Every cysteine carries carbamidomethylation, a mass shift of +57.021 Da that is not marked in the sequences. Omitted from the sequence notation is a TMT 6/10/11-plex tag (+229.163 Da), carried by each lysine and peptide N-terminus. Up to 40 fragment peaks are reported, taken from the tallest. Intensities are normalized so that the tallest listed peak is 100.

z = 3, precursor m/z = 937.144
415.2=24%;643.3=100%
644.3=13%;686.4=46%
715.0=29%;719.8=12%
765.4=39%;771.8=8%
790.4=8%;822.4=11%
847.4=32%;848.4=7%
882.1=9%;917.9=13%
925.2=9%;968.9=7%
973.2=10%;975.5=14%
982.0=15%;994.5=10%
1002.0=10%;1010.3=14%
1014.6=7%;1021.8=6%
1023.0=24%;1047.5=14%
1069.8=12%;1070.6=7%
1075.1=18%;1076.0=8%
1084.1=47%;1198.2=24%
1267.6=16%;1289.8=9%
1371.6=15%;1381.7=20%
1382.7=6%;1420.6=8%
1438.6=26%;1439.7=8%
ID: GQPGPVGPQGYNGP(ox)P(ox)GLQGFP(ox)GLQGR
Conf.: possible, 40%
Other contenders: something else [possible, 60%]
Observed mass: 2808.410 Da
Identified fragments:
- 643.3: y(6)
- 1084.1: b(20)++
- 686.4: y(13)++
- 765.4: b(6)
- 847.4: y(8)
- 715.0: y(14)++
- 1438.6: b(13)
- 1023.0: y(20)++
- 1198.2: y(24)++
- 415.2: b(2)
- 1381.7: b(12)
- 1075.1: b(20)-H2O++
- 1267.6: b(11)
- 1371.6: y(13)
- 982.0: b(18)++
- 975.5: y(9)
- 1047.5: b(9)
- 1010.3: b(19)++
- 644.3: y(6) isotope
- 917.9: b(17)++
- 719.8: b(13)++
- 822.4: b(7)
- 1002.0: b(19)-H2O++ or b(19)-NH3++
- 994.5: y(19)++
- 882.1: y(17)++
- 1289.8: b(24)++
- 790.4: y(7)
- 1420.6: b(13)-H2O
- 1439.7: b(13) isotope
- 771.8: y(15)++
- 848.4: y(8) isotope
- 1382.7: b(12) isotope

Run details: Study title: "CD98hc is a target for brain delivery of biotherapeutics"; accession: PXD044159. Sample species: Homo sapiens. The protease here was trypsin. Instrument: Orbitrap Fusion; fragmentation: CID. Low-resolution MS/MS; allow 0.5 m/z on fragment masses.